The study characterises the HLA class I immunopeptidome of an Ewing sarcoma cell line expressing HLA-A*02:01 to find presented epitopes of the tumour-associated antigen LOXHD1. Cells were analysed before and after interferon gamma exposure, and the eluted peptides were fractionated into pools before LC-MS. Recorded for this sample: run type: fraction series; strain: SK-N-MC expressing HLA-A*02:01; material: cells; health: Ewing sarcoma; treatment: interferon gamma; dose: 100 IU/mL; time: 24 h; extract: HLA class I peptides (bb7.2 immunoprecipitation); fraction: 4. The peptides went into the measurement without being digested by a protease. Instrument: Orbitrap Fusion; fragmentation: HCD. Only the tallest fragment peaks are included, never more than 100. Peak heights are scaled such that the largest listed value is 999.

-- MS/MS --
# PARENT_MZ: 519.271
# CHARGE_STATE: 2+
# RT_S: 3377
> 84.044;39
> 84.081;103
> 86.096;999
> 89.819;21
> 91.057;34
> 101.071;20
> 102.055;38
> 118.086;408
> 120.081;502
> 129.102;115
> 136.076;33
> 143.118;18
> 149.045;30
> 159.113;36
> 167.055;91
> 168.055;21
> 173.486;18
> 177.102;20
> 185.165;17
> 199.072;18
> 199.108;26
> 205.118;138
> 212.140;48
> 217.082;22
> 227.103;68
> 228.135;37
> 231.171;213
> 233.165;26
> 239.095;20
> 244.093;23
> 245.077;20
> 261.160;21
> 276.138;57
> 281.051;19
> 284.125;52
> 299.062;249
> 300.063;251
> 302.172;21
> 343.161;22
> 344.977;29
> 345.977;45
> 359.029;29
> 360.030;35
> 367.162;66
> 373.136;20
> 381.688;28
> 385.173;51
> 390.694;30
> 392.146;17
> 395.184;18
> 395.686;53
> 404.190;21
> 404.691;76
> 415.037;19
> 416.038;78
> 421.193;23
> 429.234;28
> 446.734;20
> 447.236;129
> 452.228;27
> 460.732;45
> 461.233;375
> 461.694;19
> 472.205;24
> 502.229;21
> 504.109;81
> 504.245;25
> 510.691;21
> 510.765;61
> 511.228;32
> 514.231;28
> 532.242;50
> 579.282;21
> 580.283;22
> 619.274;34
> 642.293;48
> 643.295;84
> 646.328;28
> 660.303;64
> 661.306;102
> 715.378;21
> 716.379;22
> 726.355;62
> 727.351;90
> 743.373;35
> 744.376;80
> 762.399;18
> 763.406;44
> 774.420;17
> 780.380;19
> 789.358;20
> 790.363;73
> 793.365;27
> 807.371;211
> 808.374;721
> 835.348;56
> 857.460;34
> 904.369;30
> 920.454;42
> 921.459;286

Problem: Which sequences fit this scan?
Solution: KM[+15.9949]PEGTFLV
Confidence: 0.99

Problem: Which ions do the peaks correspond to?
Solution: 86.096 immonium L/I, 120.081 immonium F, 118.086 y(1), 231.171 y(2), 807.371 b(7), 84.081 immonium K-17, 660.303 b(6), 276.138 b(2), 284.125 int PEG, 385.173 int PEGT, 532.242 int PEGTF, 212.140 b(2)-64, 642.293 b(6)-18, 460.732 b(8)^2+, 920.454 b(8), 84.044 immonium E-18, 102.055 immonium E, 743.373 b(7)-64, 404.190 b(7)^2+, 502.229 b(4), 789.358 b(7)-18, 395.184 b(7)-18^2+, 762.399 y(7)